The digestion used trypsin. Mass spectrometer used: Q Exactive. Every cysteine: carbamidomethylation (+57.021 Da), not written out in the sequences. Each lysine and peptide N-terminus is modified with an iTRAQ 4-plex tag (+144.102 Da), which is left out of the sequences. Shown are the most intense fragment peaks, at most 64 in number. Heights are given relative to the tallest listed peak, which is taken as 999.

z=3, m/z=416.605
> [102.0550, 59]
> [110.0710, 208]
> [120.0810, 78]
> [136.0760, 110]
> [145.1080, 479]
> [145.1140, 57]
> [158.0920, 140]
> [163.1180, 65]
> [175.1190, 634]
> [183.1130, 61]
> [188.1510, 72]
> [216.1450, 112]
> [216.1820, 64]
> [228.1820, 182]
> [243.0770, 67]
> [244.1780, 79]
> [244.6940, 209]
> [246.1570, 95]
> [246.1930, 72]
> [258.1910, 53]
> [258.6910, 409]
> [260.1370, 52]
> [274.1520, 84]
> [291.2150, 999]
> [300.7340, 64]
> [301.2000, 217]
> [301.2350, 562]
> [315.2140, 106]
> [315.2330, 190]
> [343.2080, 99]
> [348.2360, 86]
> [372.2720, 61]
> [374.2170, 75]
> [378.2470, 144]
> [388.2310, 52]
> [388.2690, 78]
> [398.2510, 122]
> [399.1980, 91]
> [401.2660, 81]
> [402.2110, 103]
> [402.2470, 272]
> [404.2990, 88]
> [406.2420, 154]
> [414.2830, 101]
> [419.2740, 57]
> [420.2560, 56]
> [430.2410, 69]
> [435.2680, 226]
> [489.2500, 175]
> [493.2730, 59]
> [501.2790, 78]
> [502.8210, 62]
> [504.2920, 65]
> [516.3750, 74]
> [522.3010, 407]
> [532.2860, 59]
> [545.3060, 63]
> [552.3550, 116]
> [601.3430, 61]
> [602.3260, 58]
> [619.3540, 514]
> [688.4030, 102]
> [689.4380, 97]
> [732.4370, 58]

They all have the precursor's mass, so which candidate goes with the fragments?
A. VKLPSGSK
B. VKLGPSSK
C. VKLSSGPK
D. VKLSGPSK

Answer: A (VKLPSGSK).

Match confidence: firm, 99%
Interpreted peaks: y1 (291.2150), y5 (619.3540), cleaved tag (145.1080), b2^2 (258.6910), y4 (522.3010), y3 (435.2680), b3^2 (315.2330), y2 (378.2470), b1 (244.1780), b2 (516.3750), y4-H2O (504.2920), a1 (216.1820), y7^2 (502.8210), y5-H2O (601.3430), y5-NH3 (602.3260), y6 (732.4370)